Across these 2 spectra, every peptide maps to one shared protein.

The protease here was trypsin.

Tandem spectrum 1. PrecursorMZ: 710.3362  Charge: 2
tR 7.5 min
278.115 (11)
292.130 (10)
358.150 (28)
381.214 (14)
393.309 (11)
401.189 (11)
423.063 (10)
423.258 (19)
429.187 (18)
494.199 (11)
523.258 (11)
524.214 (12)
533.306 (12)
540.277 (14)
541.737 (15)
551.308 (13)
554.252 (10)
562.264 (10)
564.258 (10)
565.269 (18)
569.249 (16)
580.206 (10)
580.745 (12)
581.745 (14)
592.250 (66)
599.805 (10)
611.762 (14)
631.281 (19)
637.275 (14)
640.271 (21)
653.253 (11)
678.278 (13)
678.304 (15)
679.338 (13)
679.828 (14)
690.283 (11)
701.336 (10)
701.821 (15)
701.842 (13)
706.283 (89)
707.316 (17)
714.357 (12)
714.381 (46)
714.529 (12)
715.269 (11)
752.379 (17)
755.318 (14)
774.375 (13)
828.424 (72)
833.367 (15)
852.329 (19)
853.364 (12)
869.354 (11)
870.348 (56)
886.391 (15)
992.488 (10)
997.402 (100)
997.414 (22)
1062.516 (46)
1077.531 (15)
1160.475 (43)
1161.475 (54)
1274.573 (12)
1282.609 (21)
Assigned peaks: 423.258: y3 | 714.381: y5 | 828.424: y6 | 1062.516: y8 | 1282.609: y10 | 358.150: b3 | 429.187: b4 | 592.250: b5 | 869.354: b7 | 997.414: b8 | 1160.475: b9 | 580.745: b9^2 | 533.306: y4-18 | 852.329: b7-17 | 401.189: a4 | 564.258: a5 | 701.336: prec-18^2 | 701.821: prec-17^2 | 278.115: int. YN | 292.130: int. YQ | 701.842: prec-18^2 iso1 | 1161.475: b9 iso1
First choice: HGYAYNYQYIK 0.99

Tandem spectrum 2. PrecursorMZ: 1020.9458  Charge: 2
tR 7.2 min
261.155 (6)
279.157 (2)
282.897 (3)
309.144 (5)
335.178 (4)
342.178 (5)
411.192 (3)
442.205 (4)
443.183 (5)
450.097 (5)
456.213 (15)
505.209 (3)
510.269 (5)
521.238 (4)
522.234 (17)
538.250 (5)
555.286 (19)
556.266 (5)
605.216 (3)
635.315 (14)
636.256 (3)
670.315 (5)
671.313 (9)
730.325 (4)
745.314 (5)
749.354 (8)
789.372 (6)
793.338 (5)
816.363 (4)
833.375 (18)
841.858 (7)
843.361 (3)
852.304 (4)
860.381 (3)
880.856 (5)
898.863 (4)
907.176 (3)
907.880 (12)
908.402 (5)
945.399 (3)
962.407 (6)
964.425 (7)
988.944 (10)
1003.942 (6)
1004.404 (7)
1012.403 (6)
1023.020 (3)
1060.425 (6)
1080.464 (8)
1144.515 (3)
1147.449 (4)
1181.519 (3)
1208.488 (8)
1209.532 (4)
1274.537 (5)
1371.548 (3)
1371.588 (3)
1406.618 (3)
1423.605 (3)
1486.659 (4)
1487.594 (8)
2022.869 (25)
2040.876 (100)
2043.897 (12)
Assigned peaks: 261.155: y2 | 522.234: y4 | 635.315: y5 | 749.354: y6 | 1371.588: y11 | 793.338: y13^2 | 342.178: b3 | 456.213: b4 | 555.286: b5 | 670.315: b6 | 833.375: b7 | 962.407: b8 | 505.209: y4-17 | 860.381: y7-17 | 1144.515: y10-64 | 841.858: y14-17^2 | 898.863: y15-17^2 | 816.363: b7-17 | 945.399: b8-17 | 1060.425: b9-17 | 1147.449: b10-17 | 1274.537: b11-18 | 988.944: prec-64^2 | 2040.876: prec | 443.183: int. NNVD
First choice: NLNNVDYEDSQNLM[+15.9949]NNK 0.99

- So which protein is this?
  AP2 domain transcription factor, putative (PBANKA_0909600, A0A509APM3).